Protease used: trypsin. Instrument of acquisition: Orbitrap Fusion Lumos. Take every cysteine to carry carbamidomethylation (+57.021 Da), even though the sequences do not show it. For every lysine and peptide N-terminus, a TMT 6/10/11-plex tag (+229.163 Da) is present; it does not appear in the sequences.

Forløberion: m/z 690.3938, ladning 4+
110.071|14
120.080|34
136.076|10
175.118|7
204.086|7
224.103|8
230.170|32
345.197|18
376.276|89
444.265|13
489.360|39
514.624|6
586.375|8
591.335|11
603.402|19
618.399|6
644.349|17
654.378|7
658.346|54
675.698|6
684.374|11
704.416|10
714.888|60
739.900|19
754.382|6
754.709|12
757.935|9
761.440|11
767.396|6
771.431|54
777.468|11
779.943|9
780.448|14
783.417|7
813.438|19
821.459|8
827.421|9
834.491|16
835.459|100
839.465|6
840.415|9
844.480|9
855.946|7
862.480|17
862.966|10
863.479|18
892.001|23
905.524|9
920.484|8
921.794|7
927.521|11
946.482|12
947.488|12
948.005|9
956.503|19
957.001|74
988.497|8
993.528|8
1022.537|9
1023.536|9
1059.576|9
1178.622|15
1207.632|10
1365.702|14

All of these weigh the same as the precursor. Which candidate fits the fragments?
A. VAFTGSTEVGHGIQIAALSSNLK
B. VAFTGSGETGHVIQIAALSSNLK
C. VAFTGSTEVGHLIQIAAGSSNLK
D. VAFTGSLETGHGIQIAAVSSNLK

Option C, VAFTGSTEVGHLIQIAAGSSNLK. Matches (b and y ions) = 7 for A, 4 for B, 14 for C and 6 for D.

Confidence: 99%
Assigned peaks:
* 835.459 = b14^2+
* 376.276 = y1
* 714.888 = b12^2+
* 771.431 = b13^2+
* 658.346 = b11^2+
* 489.360 = y2
* 120.080 = immonium F
* 230.170 = tag ion
* 892.001 = b15^2+
* 603.402 = y3
* 834.491 = y6
* 1178.622 = b10
* 110.071 = immonium H
* 444.265 = y7-18^2+
* 777.468 = y5
* 927.521 = b16^2+
* 1023.536 = b8 isotope
* 1022.537 = b8
* 905.524 = y7
* 586.375 = y3-17